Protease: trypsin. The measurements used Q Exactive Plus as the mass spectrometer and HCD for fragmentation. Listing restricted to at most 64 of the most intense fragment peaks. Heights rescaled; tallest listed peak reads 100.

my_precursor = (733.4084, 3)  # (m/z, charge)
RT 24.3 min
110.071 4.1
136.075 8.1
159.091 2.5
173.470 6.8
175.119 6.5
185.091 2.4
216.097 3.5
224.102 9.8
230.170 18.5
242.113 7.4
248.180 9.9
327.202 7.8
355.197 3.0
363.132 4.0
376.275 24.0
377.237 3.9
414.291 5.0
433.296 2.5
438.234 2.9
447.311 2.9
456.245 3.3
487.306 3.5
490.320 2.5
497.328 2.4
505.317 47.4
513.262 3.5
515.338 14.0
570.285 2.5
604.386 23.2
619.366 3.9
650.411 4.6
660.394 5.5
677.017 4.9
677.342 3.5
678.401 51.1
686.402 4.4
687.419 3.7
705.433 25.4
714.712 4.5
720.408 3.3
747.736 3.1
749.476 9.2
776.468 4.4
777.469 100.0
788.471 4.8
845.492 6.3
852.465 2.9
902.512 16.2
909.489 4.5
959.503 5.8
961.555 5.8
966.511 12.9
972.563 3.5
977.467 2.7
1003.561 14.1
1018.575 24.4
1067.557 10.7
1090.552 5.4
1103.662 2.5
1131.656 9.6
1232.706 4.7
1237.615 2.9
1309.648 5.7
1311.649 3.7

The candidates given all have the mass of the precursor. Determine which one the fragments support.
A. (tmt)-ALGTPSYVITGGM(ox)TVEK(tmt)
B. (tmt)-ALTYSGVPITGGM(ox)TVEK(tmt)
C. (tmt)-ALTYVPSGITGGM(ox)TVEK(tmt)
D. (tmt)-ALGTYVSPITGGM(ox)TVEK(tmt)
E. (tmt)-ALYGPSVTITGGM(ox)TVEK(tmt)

Answer C: (tmt)-ALTYVPSGITGGM(ox)TVEK(tmt). Matched b and y ions per candidate: 12 for A, 14 for B, 16 for C, 12 for D and 12 for E.

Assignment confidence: 99%
Assigned peaks: y1 (376.275), y2 (505.317), y3 (604.386), y4 (705.433), y5 (852.465), y6 (909.489), y7 (966.511), y8 (1067.557), b2 (414.291), b3 (515.338), b4 (678.401), b5 (777.469), b7 (961.555), b8 (1018.575), b9 (1131.656), b10 (1232.706), y2-H2O (487.306), y4-H2O (687.419), y5-CH4SO (788.471), y6-CH4SO (845.492), y7-CH4SO (902.512), y8-CH4SO (1003.561), b3-H2O (497.328), b4-H2O (660.394), a4 (650.411), a5 (749.476), a9 (1103.662), PS internal (185.091), TGG internal (216.097), PSG-H2O internal (224.102), PSG internal (242.113), PSGI internal (355.197), TGGM(ox) internal (363.132), PSGIT internal (456.245), PSGITG internal (513.262), immonium Y (136.075), tag ion (230.170)